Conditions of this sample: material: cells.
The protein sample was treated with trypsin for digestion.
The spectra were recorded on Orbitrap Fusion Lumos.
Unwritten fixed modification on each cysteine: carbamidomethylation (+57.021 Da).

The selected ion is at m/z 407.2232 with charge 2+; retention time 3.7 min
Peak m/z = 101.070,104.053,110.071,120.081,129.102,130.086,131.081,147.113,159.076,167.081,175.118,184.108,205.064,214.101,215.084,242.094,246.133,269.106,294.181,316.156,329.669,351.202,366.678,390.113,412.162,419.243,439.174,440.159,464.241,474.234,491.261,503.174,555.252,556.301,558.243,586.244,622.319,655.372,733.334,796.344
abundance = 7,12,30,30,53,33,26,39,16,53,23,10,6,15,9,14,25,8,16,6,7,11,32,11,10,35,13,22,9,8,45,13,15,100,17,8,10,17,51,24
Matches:
- SAVHMLR 0.95
Precursor mass error: -1.0 ppm
Intensity explained: 29%
Bond coverage: 4 of 6
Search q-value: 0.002
Measured neutral mass: 812.432 Da
Ions assigned: {"Imm-M": 104.05, "Imm-H": 110.07, "a2": 131.08, "b2": 159.08, "y1": 175.12, "y3": 419.24, "y4": 556.30, "y5": 655.37}